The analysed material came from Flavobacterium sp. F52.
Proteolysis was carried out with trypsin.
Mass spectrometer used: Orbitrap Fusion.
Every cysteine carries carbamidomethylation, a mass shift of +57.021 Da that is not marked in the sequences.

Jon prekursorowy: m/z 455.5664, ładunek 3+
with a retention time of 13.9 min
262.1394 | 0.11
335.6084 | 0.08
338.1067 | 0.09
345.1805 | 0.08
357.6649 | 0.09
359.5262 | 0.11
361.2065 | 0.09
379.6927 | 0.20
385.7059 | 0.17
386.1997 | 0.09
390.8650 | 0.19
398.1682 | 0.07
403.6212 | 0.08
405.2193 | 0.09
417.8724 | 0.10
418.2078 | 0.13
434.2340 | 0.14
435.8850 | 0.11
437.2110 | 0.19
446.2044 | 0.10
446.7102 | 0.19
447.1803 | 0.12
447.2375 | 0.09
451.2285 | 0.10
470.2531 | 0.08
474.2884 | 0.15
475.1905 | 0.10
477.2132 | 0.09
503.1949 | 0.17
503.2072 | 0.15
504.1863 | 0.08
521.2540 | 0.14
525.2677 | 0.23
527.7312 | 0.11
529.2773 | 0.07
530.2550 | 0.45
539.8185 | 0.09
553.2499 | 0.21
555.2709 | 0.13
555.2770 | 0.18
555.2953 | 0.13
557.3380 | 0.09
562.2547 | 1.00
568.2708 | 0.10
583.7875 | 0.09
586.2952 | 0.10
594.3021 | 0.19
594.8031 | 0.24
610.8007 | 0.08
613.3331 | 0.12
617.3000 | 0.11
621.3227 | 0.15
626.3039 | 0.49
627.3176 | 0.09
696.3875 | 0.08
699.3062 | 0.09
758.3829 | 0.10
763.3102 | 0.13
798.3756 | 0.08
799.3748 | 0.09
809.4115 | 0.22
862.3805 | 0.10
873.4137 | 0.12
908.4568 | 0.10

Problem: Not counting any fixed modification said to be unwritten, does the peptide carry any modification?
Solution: Yes, oxidation on M7.

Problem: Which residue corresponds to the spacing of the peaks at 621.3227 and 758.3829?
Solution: The separation is 137.0602, consistent with histidine (H) at residue mass 137.0589.

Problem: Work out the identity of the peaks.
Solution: 262.1394: y_2, 361.2065: y_3, 379.6927: y_6^2, 417.8724: y_10^3, 418.2078: y_10^3 isotope, 434.2340: p-CH4SO^3, 437.2110: y_7^2, 446.2044: b_7^2, 474.2884: y_4, 530.2550: y_9-CH4SO^2, 553.2499: y_9-H2O^2, 562.2547: y_9^2, 594.3021: y_10-CH4SO^2, 594.8031: y_10-CH4SO^2 isotope, 617.3000: y_10-H2O^2, 621.3227: y_5, 626.3039: y_10^2, 758.3829: y_6, 809.4115: y_7-CH4SO, 873.4137: y_7

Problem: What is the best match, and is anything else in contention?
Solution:
#1 LKSYDHM(ox)LVDK, probability 99%